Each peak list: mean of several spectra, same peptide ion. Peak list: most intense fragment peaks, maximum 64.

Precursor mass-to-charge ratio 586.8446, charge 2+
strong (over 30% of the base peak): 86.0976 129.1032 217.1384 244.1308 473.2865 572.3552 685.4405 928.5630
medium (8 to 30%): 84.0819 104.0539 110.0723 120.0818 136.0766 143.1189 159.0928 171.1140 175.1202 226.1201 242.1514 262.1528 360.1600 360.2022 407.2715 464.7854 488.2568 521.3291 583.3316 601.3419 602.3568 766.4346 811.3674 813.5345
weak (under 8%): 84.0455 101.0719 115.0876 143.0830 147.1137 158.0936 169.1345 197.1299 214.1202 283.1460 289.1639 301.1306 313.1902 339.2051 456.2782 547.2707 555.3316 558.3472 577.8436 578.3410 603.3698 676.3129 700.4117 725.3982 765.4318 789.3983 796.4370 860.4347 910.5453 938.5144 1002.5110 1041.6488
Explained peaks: imm K-NH3 84.0819; imm L/I 86.0976; imm M 104.0539; y1-NH3 158.0936; y1 175.1202; a2 217.1384; int DK 244.1308; y2 289.1639; b3 360.1600; y3 360.2022; y7++ 407.2715; int DKIV 456.2782; y8++ 464.7854; y4 473.2865; b4 488.2568; y9++ 521.3291; y5-NH3 555.3316; y5 572.3552; precursor-H2O++ 577.8436; precursor-NH3++ 578.3410; b5-H2O 583.3316; b5 601.3419; y6 685.4405; b6 700.4117; y7 813.5345; y8-H2O 910.5453; y8 928.5630; y9 1041.6488
Top candidate: MLDKIVIANR
Confidence in the match: 99%
Runners-up: -
Modifications: none
Molecular formula: C51H93N15O14S
Monoisotopic mass: 1171.6747 Da
Explained intensity: 64%
Bonds covered: 9 of 9
Protein: Biotin carboxylase (accC, P24182)
Location: 1-10
Order not fixed by the main ion series: none

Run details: Species of origin: Escherichia coli. Fragmentation by HCD.